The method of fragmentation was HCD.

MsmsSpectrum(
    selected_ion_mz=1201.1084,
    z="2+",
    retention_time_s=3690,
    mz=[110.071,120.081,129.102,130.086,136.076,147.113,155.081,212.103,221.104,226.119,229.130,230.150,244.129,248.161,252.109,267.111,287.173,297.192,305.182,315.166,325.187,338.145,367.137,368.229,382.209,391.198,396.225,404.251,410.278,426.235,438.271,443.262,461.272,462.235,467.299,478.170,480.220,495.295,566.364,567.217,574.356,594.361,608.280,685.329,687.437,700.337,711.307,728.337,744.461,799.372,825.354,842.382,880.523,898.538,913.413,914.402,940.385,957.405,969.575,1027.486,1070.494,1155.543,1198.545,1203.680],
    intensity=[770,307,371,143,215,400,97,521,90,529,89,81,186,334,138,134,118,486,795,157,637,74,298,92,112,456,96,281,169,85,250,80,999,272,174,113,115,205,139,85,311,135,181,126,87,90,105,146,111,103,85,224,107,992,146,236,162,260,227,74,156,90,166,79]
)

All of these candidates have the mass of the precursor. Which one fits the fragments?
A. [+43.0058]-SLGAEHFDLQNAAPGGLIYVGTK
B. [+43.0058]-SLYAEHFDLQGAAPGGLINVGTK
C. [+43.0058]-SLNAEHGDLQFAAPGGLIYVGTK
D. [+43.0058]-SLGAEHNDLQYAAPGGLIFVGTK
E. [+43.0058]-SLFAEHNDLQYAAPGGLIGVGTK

Candidate E: [+43.0058]-SLFAEHNDLQYAAPGGLIGVGTK. Count of matched b and y ions: 5 for A, 6 for B, 5 for C, 5 for D and 19 for E.

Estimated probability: 99%
Assigned peaks:
y5 461.272
y10 898.538
y3 305.182
imm. H 110.071
internal-PGGL 325.187
b2-H2O 226.119
internal-PGG 212.103
b3 391.198
y1 147.113
y1-H2O 129.102
y2 248.161
y6 574.356
imm. F 120.081
internal-HND 367.137
y4 404.251
b4 462.235
b8 957.405
internal-PGGLI 438.271
y11 969.575
b7 842.382
imm. Y 136.076
internal-PGGLIG 495.295
b2 244.129
b10 1198.545
b8-NH3 940.385
internal-GVGT 315.166
b9 1070.494
b6 728.337
y1-NH3 130.086
internal-HN 252.109
internal-EH 267.111
y3-H2O 287.173
internal-HNDL 480.220
y8 744.461
y10-H2O 880.523
internal-PG 155.081
a6 700.337
y7 687.437
b7-NH3 825.354
y2-H2O 230.150
y5-H2O 443.262
y13 1203.680
internal-AEH 338.145